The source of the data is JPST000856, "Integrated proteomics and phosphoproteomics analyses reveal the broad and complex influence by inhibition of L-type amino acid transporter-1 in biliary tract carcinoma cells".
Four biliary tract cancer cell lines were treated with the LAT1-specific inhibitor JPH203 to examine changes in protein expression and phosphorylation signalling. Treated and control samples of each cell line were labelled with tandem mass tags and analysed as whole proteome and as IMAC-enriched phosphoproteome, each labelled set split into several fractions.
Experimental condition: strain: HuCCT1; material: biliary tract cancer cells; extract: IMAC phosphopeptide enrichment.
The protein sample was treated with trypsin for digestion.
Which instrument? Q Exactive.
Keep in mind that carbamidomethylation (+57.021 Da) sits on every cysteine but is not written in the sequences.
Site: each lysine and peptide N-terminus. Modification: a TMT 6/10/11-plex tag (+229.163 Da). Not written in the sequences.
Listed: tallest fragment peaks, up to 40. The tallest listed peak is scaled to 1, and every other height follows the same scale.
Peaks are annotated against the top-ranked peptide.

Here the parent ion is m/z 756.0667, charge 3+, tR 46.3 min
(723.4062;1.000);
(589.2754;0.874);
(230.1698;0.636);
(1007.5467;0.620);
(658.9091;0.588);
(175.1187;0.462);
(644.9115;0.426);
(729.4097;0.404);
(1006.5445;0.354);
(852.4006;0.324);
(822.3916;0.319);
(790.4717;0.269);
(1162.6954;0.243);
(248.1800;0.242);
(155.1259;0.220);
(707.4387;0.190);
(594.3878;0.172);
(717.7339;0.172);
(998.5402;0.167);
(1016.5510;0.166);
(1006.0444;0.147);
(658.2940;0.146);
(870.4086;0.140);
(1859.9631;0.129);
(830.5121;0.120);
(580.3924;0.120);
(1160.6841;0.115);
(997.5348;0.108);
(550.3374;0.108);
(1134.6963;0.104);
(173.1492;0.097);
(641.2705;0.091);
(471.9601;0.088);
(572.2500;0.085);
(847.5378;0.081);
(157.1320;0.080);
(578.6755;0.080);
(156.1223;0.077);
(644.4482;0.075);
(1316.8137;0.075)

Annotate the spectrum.
precursor-H3PO4+++ (723.4062), y5 (589.2754), intact tag (230.1698), b6++ (658.9091), y1 (175.1187), y8-H3PO4 (852.4006), b9-H3PO4++ (790.4717), b7++ (707.4387), b5++ (594.3878), y6-H3PO4 (658.2940), b4 (830.5121), y5-NH3 (572.2500), b2 (644.4482), b6 (1316.8137)

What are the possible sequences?
GKGEKEPPS[+79.9663]PGMER (prob. 0.99)